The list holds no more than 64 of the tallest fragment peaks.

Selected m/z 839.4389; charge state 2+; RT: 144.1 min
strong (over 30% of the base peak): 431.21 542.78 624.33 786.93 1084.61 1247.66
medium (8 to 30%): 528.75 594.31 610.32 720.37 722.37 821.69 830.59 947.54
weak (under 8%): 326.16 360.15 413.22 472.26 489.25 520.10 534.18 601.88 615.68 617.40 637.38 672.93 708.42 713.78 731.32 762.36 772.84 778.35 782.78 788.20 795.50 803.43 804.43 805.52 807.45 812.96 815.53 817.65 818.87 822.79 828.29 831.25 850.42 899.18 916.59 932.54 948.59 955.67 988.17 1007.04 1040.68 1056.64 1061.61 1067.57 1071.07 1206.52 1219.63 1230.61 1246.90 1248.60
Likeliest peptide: [TMT6plex]-IETFLNHYPVES, probability 0.99
Modified residues: a TMT 6/10/11-plex tag on the N-terminus | Precursor mass error: +1.2 ppm | Bond coverage: 7 of 11 | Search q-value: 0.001 | Species: Homo sapiens | Specificity: one end was not made by the enzyme
Fragment ions:
mz,ion
413.22,y4-H2O
431.21,y4
472.26,b2
542.78,b7²⁺
594.31,y5
624.33,b8²⁺
720.37,b4
722.37,b10²⁺
731.32,y6
786.93,b11²⁺
815.53,b5-H2O
830.59,parent-H2O²⁺
947.54,b6
948.59,b6 M+1
1056.64,a7
1067.57,b7-NH3
1084.61,b7
1206.52,y10
1219.63,a8
1230.61,b8-NH3
1247.66,b8
1248.60,b8 M+1

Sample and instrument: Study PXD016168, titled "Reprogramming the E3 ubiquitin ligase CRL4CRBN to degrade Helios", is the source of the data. Organism of origin: Homo sapiens. Urea lysis, reduction/alkylation, methanol/chloroform precipitation, LysC/trypsin digestion, TMT 11-plex labelling, high-pH reversed-phase fractionation into 24 pooled fractions; nanoLC 190 min gradient on Orbitrap Fusion Lumos. The sample: run type: fraction series; strain: Jurkat; material: cells; health: T-cell acute lymphoblastic leukemia cell line; time: 4 hours; tmt channels: vehicle (DMSO) x3, ALV1 1 µM, ALV2 1 µM; fraction: 5. Proteolytic enzyme: trypsin. How were the spectra acquired? On Orbitrap Fusion Lumos, using CID. Fragments were measured at unit resolution, so match them within 0.5 m/z.